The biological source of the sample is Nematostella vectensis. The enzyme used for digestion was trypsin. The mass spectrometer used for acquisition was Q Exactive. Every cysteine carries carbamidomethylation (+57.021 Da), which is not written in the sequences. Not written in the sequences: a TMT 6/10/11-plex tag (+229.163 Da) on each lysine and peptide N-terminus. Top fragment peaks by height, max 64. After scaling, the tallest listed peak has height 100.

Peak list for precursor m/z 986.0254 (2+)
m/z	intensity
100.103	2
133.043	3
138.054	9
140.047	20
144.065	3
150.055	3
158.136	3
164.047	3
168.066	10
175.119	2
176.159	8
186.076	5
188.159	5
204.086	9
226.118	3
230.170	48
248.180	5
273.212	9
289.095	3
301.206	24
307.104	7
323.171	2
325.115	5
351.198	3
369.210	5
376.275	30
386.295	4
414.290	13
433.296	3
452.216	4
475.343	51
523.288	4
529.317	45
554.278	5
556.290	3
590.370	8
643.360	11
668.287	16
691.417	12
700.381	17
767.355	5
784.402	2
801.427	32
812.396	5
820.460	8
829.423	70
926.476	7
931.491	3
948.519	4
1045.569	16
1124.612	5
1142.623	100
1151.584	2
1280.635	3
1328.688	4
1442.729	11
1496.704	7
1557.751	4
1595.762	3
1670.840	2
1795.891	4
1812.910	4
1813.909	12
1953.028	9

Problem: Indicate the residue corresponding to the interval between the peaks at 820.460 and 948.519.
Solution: Difference 128.059, in line with glutamine (Q) (residue mass 128.059).

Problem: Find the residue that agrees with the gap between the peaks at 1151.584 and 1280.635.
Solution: A difference of 129.051 is observed; it matches glutamate (E), residue mass 129.043.

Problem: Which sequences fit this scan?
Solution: ALDNGEPPQETDVK [0.99]

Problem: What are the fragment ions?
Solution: {"1142.623": "y8", "829.423": "b6", "475.343": "y2", "230.170": "cleaved tag", "529.317": "b3", "801.427": "a6", "376.275": "y1", "301.206": "b1", "700.381": "b5", "668.287": "PPQETD internal", "1045.569": "y7", "414.290": "b2", "691.417": "y4", "643.360": "b4", "1442.729": "y11", "273.212": "a1", "590.370": "y3", "820.460": "y5", "1496.704": "b12", "926.476": "b7", "1124.612": "y8-H2O", "812.396": "b6-NH3", "386.295": "a2", "452.216": "EPPQ internal", "1557.751": "y12", "523.288": "y7 2+", "1328.688": "y10", "948.519": "y6", "931.491": "y6-NH3", "1280.635": "b10", "1595.762": "b13", "226.118": "PQ internal", "323.171": "PPQ internal", "1151.584": "b9", "1670.840": "y13"}

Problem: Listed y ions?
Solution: y1, y2, y3, y4, y5, y6, y7, y8, y10, y11, y12 and y13.

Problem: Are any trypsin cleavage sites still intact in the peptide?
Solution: Zero missed sites.

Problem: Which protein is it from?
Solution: Cadherin 1 (A0A4Y6A8A5), residues 1710 to 1723; the same sequence is also encoded elsewhere (other genes: 1).